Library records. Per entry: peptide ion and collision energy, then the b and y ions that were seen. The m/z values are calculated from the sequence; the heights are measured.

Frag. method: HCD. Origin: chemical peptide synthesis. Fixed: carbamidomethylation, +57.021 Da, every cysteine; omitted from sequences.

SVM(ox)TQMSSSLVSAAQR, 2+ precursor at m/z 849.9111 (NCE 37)
175.119; 26 <y1>
187.108; 22 <b2>
334.143; 28 <b3>
374.215; 18 <y3>
445.252; 14 <y4>
532.284; 48 <y5>
631.352; 27 <y6>
744.436; 26 <y7>
831.468; 21 <y8>
918.500; 33 <y9>
1005.532; 92 <y10>
1136.573; 100 <y11>
1264.631; 28 <y12>
1365.679; 32 <y13>

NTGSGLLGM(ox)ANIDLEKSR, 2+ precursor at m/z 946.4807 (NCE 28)
216.098; 10 <b2>
262.151; 20 <y2>
390.246; 20 <y3>
519.289; 10 <y4>
530.257; 20 <b6>
632.373; 40 <y5>
643.341; 10 <b7>
681.856; 10 <y12²⁺>
747.400; 30 <y6>
766.909; 20 <y14²⁺>
810.425; 20 <y15²⁺>
838.935; 50 <y16²⁺>
889.459; 20 <y17²⁺>
1045.564; 30 <y9>
1192.599; 20 <y10>
1249.620; 100 <y11>
1362.705; 40 <y12>

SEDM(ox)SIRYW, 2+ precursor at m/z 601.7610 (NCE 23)
205.097; 58 <y1>
217.082; 81 <b2>
332.109; 36 <b3>
368.160; 60 <y2>
418.184; 14 <b7²⁺>
436.210; 7 <y6²⁺>
479.144; 28 <b4>
493.724; 82 <y7²⁺>
499.716; 16 <b8²⁺>
524.262; 100 <y3>
558.245; 9 <y8²⁺>
566.176; 12 <b5>
637.346; 33 <y4>
679.260; 12 <b6>
724.378; 72 <y5>
835.361; 58 <b7>
871.413; 29 <y6>
986.440; 100 <y7>
998.425; 48 <b8>
1115.483; 1 <y8>

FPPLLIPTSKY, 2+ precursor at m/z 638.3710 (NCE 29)
182.081; 3 <y1>
245.128; 53 <b2>
310.176; 5 <y2>
342.181; 4 <b3>
397.208; 4 <y3>
455.265; 6 <b4>
498.256; 1 <y4>
516.310; 17 <y9²⁺>
564.837; 100 <y10²⁺>
568.349; 9 <b5>
595.309; 58 <y5>
681.433; 13 <b6>
708.393; 11 <y6>
821.477; 8 <y7>
934.561; 4 <y8>
966.566; 1 <b9>
1031.614; 76 <y9>
1128.666; 1 <y10>

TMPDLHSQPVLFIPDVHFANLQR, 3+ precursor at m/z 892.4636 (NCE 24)
175.119; 5 <y1>
233.095; 11 <b2>
443.238; 15 <y7²⁺>
492.772; 25 <y8²⁺>
504.234; 2 <b9²⁺>
530.305; 3 <y4>
553.769; 8 <b10²⁺>
558.259; 5 <b5>
598.812; 100 <y10²⁺>
601.342; 10 <y5>
610.311; 26 <b11²⁺>
655.354; 13 <y11²⁺>
683.845; 33 <b12²⁺>
695.318; 8 <b6>
728.888; 5 <y12²⁺>
740.387; 11 <b13²⁺>
748.410; 18 <y6>
782.350; 5 <b7>
785.430; 5 <y13²⁺>
883.491; 21 <y15²⁺>
885.469; 20 <y7>
910.409; 13 <b8>
947.520; 3 <y16²⁺>
964.490; 7 <b17²⁺>
984.537; 5 <y8>
991.036; 11 <y17²⁺>
1038.025; 3 <b18²⁺>
1059.566; 16 <y18²⁺>
1073.543; 2 <b19²⁺>
1099.564; 5 <y9>
1106.530; 7 <b10>
1116.108; 3 <y19²⁺>
1173.621; 2 <y20²⁺>
1196.617; 100 <y10>
1219.614; 11 <b11>
1222.148; 16 <y21²⁺>
1251.136; 2 <b22²⁺>
1309.701; 7 <y11>
1366.682; 16 <b12>
1456.770; 3 <y12>
1479.766; 18 <b13>
1569.854; 2 <y13>
1691.846; 3 <b15>

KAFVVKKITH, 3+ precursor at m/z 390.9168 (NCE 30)
156.077; 100 <y1>
200.139; 4 <b2>
249.655; 11 <y4²⁺>
257.124; 58 <y2>
313.703; 15 <y5²⁺>
347.208; 5 <b3>
363.237; 16 <y6²⁺>
370.208; 34 <y3>
412.771; 27 <y7²⁺>
446.276; 20 <b4>
486.305; 34 <y8²⁺>
498.303; 47 <y4>
521.824; 63 <y9²⁺>
545.345; 7 <b5>
626.398; 32 <y5>
673.440; 4 <b6>
725.467; 23 <y6>
824.535; 9 <y7>

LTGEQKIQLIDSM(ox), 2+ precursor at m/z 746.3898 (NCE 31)
166.053; 100 <y1>
215.139; 20 <b2>
253.085; 98 <y2>
368.112; 63 <y3>
401.203; 7 <b4>
449.753; 7 <b8²⁺>
481.196; 19 <y4>
506.295; 9 <b9²⁺>
529.262; 9 <b5>
594.280; 13 <y5>
620.351; 3 <b11²⁺>
657.357; 17 <b6>
663.867; 2 <b12²⁺>
689.848; 1 <y12²⁺>
722.339; 6 <y6>
770.441; 30 <b7>
835.423; 3 <y7>
898.499; 31 <b8>
963.518; 5 <y8>
1011.583; 38 <b9>
1091.577; 6 <y9>
1124.667; 28 <b10>
1239.694; 16 <b11>
1277.641; 11 <y11>
1326.726; 3 <b12>

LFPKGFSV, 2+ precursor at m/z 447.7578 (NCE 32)
118.086; 7 <y1>
205.118; 8 <y2>
261.160; 11 <b2>
317.682; 11 <y6²⁺>
537.303; 14 <y5>
634.356; 100 <y6>
781.424; 6 <y7>